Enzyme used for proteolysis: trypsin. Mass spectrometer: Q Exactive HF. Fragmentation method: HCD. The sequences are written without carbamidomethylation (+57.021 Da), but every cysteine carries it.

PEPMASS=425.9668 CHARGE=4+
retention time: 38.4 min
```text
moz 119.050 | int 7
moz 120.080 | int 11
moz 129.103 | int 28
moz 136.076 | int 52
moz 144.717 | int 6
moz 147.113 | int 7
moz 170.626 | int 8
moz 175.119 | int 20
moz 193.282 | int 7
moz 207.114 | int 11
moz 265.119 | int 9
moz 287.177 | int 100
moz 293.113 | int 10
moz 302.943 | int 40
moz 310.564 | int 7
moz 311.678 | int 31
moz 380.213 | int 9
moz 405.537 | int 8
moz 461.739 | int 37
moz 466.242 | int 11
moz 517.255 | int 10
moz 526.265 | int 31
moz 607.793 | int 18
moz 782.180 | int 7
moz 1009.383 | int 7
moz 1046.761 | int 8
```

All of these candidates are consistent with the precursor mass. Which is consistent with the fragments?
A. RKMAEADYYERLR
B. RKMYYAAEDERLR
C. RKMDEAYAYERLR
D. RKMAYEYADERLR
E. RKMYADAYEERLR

Answer: D
Ion matches (b and y): 4 for A, 2 for B, 2 for C, 7 for D and 3 for E.

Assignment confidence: highly likely, 90%
Peaks accounted for: 175.119 is y1; 287.177 is y4^2+; 380.213 is y6^2+; 461.739 is y7^2+; 526.265 is y8^2+; 607.793 is y9^2+; 405.537 is y9^3+; 517.255 is y8-H2O^2+; 265.119 is YE-CO internal; 293.113 is YE internal; 136.076 is imm(Y)